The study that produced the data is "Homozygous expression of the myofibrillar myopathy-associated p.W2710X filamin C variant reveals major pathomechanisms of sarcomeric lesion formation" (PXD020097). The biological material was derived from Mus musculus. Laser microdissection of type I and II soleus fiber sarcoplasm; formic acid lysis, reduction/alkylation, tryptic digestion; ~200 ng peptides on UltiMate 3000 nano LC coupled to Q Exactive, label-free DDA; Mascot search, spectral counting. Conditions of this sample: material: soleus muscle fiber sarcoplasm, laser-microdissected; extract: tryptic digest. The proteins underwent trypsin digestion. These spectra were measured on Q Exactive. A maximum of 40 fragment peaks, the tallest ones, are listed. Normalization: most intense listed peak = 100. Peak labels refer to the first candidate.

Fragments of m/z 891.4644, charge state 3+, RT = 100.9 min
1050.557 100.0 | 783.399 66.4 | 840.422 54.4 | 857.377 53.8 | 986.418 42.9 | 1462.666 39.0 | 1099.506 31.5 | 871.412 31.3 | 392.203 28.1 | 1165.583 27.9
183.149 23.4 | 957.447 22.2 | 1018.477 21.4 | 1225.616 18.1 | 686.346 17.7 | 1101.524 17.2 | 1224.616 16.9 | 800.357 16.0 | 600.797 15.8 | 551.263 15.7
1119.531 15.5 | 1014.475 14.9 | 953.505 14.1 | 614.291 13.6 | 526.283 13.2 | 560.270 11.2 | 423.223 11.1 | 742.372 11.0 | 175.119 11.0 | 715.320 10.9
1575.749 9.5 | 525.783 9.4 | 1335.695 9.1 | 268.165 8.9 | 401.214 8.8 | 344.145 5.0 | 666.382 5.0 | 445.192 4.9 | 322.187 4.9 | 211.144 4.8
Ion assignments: 175.119 (y(1)); 401.214 (y(3)); 686.346 (y(6)); 783.399 (y(7)); 392.203 (y(7)++); 840.422 (y(8)); 953.505 (y(9)); 1050.557 (y(10)); 525.783 (y(10)++); 1165.583 (y(11)); 1335.695 (y(13)); 715.320 (b(7)); 957.447 (b(9)); 1014.475 (b(10)); 1224.616 (b(12)); 183.149 (internal PI-CO); 211.144 (internal PI); 268.165 (internal IGP); 423.223 (internal PPVE); 1225.616 (b(12) iso1)
Match: FGC[Carbamidomethyl]GPPVEIGPILAVDPLGPPTSPER
Estimated confidence: almost certain, 99%
Modifications: carbamidomethylation on C3 | Molecular formula: C121H190N30O36S | Theoretical neutral mass: 2671.3680 Da | Precursor mass error: +1.3 ppm | Matched intensity: 56% | Neutral mass: 2671.371 Da | Residues whose order the peaks leave open: F1-V7, E8-I9, P11-I12, A14-V15, P21-S23, P24-E25
Apparently also in the isolation window: RDVEELEFTVEDLIEGGEYEFR/3 at m/z 892.09, with 322.187 (y(2)); 614.291 (y(4)); 742.372 (b(6)); 800.357 (y(6)); 857.377 (y(7)); 871.412 (b(7)); 986.418 (y(8)); 1018.477 (b(8)); 1099.506 (y(9)); 1119.531 (b(9)); 1462.666 (b(12)); 1575.749 (b(13))